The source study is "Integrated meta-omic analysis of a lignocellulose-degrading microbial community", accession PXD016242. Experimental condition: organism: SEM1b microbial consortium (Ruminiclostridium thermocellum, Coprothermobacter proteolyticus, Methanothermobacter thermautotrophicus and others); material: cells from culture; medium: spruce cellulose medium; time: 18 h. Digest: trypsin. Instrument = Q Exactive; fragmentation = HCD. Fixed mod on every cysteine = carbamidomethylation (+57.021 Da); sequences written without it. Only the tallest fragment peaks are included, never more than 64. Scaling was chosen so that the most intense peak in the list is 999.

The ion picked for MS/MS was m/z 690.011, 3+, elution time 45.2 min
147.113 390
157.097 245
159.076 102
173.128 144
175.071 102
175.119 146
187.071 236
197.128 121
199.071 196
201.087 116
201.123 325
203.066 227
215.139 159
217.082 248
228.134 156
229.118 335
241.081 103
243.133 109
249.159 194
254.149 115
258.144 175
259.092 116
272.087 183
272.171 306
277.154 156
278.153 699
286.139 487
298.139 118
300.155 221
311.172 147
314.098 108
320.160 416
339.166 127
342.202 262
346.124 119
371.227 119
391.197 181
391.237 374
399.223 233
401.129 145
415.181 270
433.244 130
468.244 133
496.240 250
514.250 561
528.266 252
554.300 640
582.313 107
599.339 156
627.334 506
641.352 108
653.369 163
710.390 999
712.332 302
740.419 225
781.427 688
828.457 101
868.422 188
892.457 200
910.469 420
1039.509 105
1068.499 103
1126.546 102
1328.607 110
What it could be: {"VGEIDILSDSEEAGVYIMK": "99%"}
Elemental formula: C90H146N20O33S
Monoisotopic mass: 2067.0082 Da
Explained intensity: 82%
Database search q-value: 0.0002
Measured neutral mass: 2067.011 Da
Residues the ladder does not order: V1-G2, S8-D9
What each peak is: y1 147.11 | y2 278.15 | y3 391.24 | y4 554.30 | y5 653.37 | y6 710.39 | y7 781.43 | y8 910.47 | y9 1039.51 | y10 1126.55 | y12 1328.61 | b2 157.10 | b3 286.14 | b4 399.22 | b5 514.25 | b6 627.33 | b7 740.42 | y8-H2O 892.46 | b5-H2O 496.24 | a3 258.14 | a4 371.23 | a6 599.34 | int(GE-CO) 159.08 | int(LS-CO) 173.13 | int(SD-CO) 175.07 | int(GE) 187.07 | int(SE-H2O) 199.07 | int(EA) 201.09 | int(LS) 201.12 | int(SD) 203.07 | int(EI-CO) 215.14 | int(SE) 217.08 | int(AGV) 228.13 | int(ID) 229.12 | int(EE-H2O) 241.08 | int(EI) 243.13 | int(YI-CO) 249.16 | int(EE) 259.09 | int(YI) 277.15 | int(GEI) 300.16 | int(GVY) 320.16 | int(IDI) 342.20 | int(SEE) 346.12 | int(AGVY) 391.20 | int(GEID) 415.18 | int(GVYI) 433.24